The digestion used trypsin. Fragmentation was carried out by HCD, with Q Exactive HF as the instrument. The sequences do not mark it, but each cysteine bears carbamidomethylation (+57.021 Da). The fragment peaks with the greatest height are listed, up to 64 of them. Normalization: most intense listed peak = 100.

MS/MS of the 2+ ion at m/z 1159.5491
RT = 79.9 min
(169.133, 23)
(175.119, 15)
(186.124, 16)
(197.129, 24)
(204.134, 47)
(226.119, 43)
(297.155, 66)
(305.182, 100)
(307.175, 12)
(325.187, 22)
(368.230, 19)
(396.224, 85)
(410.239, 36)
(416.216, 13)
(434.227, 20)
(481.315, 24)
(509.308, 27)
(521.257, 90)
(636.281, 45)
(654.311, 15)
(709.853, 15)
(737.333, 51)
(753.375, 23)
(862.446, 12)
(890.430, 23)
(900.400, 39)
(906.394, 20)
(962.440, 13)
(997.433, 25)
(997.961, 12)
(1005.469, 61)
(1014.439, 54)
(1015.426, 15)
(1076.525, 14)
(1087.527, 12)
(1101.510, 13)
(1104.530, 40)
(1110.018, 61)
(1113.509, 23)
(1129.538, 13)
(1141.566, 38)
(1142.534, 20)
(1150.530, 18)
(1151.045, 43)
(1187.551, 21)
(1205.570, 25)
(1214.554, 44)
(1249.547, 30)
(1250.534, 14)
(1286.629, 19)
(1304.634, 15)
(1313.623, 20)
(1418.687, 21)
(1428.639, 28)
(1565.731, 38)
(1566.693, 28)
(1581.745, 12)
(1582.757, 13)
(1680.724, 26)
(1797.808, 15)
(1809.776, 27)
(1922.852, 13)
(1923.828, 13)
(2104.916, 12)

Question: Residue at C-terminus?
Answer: Lysine (K)

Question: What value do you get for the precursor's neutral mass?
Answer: 2317.084 Da, the result of (m/z minus 1.00728) times 2.

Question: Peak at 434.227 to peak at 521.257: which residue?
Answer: Between the peaks lies a gap of 87.030, matching serine (S), for which the residue mass is 87.032.

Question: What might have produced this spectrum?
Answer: VPQAIEDHDVTVNYTDSETGK
Chance of being right: 99%
Other contenders: nothing close

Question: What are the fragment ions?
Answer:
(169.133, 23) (a2)
(175.119, 15) (?)
(186.124, 16) (y2-H2O)
(197.129, 24) (b2)
(204.134, 47) (y2)
(226.119, 43) (internal-PQ)
(297.155, 66) (internal-PQA)
(305.182, 100) (y3)
(307.175, 12) (b3-H2O)
(325.187, 22) (b3)
(368.230, 19) (a4)
(396.224, 85) (b4)
(410.239, 36) (internal-PQAI)
(416.216, 13) (y4-H2O)
(434.227, 20) (y4)
(481.315, 24) (a5)
(509.308, 27) (b5)
(521.257, 90) (y5)
(636.281, 45) (y6)
(654.311, 15) (internal-PQAIED)
(709.853, 15) (b13++)
(737.333, 51) (y7)
(753.375, 23) (b7)
(862.446, 12) (a8)
(890.430, 23) (b8)
(900.400, 39) (y8)
(906.394, 20) (?)
(962.440, 13) (?)
(997.433, 25) (y18++)
(997.961, 12) (?)
(1005.469, 61) (b9)
(1014.439, 54) (y9)
(1015.426, 15) (?)
(1076.525, 14) (?)
(1087.527, 12) (?)
(1101.510, 13) (y20-NH3++)
(1104.530, 40) (b10)
(1110.018, 61) (y20++)
(1113.509, 23) (y10)
(1129.538, 13) (?)
(1141.566, 38) (?)
(1142.534, 20) (?)
(1150.530, 18) (precursor-H2O++)
(1151.045, 43) (precursor-NH3++)
(1187.551, 21) (b11-H2O)
(1205.570, 25) (b11)
(1214.554, 44) (y11)
(1249.547, 30) (?)
(1250.534, 14) (?)
(1286.629, 19) (b12-H2O)
(1304.634, 15) (b12)
(1313.623, 20) (y12)
(1418.687, 21) (b13)
(1428.639, 28) (y13)
(1565.731, 38) (y14)
(1566.693, 28) (?)
(1581.745, 12) (b14)
(1582.757, 13) (b14 isotope)
(1680.724, 26) (y15)
(1797.808, 15) (b16)
(1809.776, 27) (y16)
(1922.852, 13) (y17)
(1923.828, 13) (?)
(2104.916, 12) (y19-NH3)

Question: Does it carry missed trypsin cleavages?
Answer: There are none.

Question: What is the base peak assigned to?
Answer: You are looking at y3 at m/z 305.182, which corresponds to the last 3 residues (TGK), charge 1+.